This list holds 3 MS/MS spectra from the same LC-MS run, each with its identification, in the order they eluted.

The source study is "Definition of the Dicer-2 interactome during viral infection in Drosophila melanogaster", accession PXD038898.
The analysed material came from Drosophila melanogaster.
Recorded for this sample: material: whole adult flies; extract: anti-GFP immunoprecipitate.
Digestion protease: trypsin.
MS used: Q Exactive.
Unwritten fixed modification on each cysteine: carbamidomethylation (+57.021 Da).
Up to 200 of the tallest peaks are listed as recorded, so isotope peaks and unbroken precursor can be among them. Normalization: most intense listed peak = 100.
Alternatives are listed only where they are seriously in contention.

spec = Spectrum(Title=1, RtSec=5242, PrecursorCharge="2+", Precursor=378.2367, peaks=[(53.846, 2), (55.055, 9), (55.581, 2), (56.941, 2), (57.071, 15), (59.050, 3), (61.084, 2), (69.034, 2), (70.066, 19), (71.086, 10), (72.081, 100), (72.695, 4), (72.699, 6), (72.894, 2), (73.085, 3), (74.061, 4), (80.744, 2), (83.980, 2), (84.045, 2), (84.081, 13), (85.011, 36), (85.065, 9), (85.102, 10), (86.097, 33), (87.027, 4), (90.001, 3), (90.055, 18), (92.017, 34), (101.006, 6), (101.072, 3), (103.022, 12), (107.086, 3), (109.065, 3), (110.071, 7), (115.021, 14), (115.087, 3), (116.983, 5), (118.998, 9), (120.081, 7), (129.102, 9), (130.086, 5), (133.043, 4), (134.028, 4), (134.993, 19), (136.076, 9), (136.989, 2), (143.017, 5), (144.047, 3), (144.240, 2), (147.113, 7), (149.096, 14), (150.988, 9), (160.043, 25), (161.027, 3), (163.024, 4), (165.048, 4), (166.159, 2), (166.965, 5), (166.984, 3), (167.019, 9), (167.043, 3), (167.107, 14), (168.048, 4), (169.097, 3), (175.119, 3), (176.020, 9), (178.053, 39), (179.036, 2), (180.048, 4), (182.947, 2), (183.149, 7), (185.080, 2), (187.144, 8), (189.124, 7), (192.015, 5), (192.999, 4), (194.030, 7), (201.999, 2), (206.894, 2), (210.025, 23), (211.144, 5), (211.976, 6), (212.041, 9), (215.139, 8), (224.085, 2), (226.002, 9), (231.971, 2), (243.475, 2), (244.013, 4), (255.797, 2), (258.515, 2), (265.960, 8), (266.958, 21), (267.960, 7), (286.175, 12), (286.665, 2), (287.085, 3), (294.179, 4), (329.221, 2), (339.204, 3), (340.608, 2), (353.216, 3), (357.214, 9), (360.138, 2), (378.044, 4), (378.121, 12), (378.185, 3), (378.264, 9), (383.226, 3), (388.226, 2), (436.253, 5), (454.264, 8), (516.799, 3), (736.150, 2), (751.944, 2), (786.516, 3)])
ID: TLAAPIVA
Estimated confidence: confident, 98%
Alternative assignments: -
Theoretical neutral mass: 754.4589 Da; Explained intensity: 26%; Bonds covered: 6 of 7; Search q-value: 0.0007; Source protein: Cuticular protein 64Ad (Cpr64Ad, Q9VZF9); Position in protein: 240-247; Stretches of unproven order: T1-L2
Assignments: y1 (90.055); y2 (189.124); b2 (215.139); b3 (286.175); b4 (357.214); b5 (454.264); b4-H2O (339.204); b5-H2O (436.253); a1 (74.061); a2 (187.144); int. LAAP (353.216); imm. P (70.066); imm. V (72.081); imm. L/I (86.097)

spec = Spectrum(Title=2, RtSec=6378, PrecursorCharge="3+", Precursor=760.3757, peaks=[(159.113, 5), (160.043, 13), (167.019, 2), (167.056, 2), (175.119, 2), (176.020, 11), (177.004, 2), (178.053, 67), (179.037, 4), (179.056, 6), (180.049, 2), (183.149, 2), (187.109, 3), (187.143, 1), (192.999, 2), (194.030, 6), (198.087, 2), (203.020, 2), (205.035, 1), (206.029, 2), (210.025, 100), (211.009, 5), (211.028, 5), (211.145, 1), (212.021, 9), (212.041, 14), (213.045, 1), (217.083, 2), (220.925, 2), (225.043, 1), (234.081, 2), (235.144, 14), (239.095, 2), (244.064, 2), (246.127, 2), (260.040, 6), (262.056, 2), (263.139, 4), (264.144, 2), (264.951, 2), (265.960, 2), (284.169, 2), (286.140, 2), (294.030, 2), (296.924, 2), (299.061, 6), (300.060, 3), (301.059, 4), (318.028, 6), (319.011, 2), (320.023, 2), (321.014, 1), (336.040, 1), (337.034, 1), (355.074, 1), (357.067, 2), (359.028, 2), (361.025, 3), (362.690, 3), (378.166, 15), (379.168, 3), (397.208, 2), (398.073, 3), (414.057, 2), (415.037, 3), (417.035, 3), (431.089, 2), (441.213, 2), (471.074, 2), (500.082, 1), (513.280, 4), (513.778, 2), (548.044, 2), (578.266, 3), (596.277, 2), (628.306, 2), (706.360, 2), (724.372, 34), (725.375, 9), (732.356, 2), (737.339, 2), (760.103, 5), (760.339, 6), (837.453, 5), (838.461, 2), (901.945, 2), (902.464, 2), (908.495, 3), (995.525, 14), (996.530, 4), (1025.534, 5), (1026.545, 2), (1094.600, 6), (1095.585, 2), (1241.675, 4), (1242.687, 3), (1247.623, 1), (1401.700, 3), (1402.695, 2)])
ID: VYDVATTQCFVSAIPSQQHK
Estimated confidence: confident, 99%
Alternative assignments: -
Theoretical neutral mass: 2278.1052 Da; Explained intensity: 25%; Bonds covered: 10 of 19; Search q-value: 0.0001; Source protein: Cleavage stimulation factor subunit 1 (CstF50, Q9V9V0); Position in protein: 236-255; Stretches of unproven order: V1-Y2, A5-Q8, C9-F10, P15-Q18, H19-K20
Assignments: y2 (284.169); y6 (724.372); y6^2 (362.690); y7 (837.453); y8 (908.495); y9 (995.525); y10 (1094.600); y12 (1401.700); y16^2 (901.945); b2 (263.139); b3 (378.166); y6-H2O (706.360); b7-H2O (732.356); a2 (235.144); int. DVA (286.140); int. PSQQH (578.266); b2 13C (264.144); b3 13C (379.168); y6 13C (725.375); y7 13C (838.461); y9 13C (996.530); y12 13C (1402.695)

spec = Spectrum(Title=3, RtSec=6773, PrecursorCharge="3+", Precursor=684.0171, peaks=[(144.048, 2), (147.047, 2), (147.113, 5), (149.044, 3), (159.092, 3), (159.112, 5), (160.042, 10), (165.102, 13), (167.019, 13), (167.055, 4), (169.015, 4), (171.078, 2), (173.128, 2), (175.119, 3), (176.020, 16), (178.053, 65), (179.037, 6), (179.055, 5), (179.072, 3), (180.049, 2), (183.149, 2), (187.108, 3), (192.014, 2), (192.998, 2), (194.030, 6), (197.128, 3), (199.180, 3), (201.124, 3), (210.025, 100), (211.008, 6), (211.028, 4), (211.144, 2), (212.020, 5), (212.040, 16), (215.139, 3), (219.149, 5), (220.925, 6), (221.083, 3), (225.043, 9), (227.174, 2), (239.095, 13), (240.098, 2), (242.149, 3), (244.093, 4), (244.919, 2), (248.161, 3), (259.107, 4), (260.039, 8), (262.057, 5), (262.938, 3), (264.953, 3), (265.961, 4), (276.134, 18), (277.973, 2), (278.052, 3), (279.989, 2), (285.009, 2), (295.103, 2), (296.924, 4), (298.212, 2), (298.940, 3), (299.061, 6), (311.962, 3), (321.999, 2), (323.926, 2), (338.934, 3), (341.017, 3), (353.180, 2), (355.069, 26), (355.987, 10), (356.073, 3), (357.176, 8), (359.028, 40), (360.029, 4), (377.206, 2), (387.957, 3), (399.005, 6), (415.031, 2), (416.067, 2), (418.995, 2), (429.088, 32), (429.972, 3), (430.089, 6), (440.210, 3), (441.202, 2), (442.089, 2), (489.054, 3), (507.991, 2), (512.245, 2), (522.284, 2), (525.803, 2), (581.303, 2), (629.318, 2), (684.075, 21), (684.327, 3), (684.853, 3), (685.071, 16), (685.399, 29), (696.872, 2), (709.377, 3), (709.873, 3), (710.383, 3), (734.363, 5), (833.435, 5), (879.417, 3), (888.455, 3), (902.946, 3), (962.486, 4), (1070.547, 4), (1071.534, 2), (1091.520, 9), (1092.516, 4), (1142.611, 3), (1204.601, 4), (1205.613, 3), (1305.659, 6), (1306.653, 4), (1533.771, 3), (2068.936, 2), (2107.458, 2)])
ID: FQIQDITIEEVDNKETK
Estimated confidence: fairly confident, 90%
Alternative assignments: -
Theoretical neutral mass: 2049.0266 Da; Explained intensity: 11%; Bonds covered: 11 of 16; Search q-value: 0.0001; Source protein: Spectrin beta chain (beta-Spec, Q00963); Position in protein: 153-169; Stretches of unproven order: F1-Q2, I3-Q4, D5-I6, D12-K14
Assignments: y1 (147.113); y2 (248.161); y3 (377.206); y6 (734.363); y7 (833.435); y8 (962.486); y9 (1091.520); y10 (1204.601); y11 (1305.659); y13 (1533.771); b2 (276.134); b2-NH3 (259.107); b9-H2O (1070.547); b9-NH3 (1071.534); y9 13C (1092.516); y10 13C (1205.613); y11 13C (1306.653)